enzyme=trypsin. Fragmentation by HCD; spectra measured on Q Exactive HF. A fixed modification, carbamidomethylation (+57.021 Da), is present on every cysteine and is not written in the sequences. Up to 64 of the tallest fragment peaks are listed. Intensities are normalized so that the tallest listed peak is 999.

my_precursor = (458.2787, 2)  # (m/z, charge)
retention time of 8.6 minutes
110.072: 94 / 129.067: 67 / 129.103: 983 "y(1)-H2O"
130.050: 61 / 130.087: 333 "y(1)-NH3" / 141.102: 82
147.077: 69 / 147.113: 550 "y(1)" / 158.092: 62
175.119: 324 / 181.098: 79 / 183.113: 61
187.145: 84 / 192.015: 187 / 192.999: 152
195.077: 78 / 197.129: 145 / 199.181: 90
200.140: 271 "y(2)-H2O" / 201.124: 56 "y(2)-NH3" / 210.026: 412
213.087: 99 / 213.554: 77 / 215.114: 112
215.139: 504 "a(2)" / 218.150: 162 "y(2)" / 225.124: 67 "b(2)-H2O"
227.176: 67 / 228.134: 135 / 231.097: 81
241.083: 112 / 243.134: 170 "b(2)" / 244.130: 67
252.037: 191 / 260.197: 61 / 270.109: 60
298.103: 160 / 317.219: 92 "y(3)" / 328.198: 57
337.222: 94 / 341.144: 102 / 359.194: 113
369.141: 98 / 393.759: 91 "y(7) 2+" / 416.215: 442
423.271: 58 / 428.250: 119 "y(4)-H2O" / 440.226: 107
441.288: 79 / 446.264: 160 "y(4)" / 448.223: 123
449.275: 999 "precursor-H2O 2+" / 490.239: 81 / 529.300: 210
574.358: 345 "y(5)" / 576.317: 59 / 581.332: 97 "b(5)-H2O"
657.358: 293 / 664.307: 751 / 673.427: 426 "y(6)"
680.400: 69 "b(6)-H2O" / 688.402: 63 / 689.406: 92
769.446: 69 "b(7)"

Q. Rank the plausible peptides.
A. ELVKEVAK
Chance of being right: 0.99

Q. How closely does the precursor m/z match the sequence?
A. The theoretical m/z is 458.2791, which gives an error of -0.9 ppm.